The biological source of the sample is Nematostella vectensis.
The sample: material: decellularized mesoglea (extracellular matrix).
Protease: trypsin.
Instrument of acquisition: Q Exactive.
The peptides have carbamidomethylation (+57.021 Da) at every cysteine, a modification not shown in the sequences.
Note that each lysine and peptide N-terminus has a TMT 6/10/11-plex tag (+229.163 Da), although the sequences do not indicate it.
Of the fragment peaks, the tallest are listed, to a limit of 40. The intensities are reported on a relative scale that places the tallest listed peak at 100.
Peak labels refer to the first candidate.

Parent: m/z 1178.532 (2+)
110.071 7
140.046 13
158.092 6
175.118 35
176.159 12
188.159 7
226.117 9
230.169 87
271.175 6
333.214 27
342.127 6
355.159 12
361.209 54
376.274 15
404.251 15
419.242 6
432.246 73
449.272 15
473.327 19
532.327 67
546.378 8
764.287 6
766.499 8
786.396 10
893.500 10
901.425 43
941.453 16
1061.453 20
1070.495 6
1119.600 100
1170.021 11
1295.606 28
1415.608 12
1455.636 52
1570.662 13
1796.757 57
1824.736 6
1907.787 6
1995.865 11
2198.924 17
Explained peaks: 175.12 y(1)+, 419.24 y(3)+, 532.33 y(4)+, 941.45 y(7)+, 1070.50 y(8)+, 1295.61 y(10)+, 1455.64 y(11)+, 1570.66 y(12)+, 1796.76 y(14)+, 1995.87 y(16)+, 361.21 b(1)+, 432.25 b(2)+, 786.40 b(5)+, 901.43 b(6)+, 1061.45 b(7)+, 1415.61 b(10)+, 1824.74 b(13)+, 158.09 y(1)-NH3+, 271.18 y(2)-NH3+, 1907.79 y(15)-NH3+, 333.21 a(1)+, 404.25 a(2)+, 1170.02 prec-NH3++, 226.12 internal QP, 342.13 internal PED, 355.16 internal QPE, 764.29 internal PQEMYD, 230.17 intact tag
Leading candidate: MAQPEDCPQEMYDLMLR (0.99)
Calculated monoisotopic mass: 2355.0570 Da; Intensity explained: 75%; Protein match: receptor protein-tyrosine kinase (NEMVEDRAFT_v1g87445, A7RN91); Residues: 256-272; Measured neutral mass: 2355.049 Da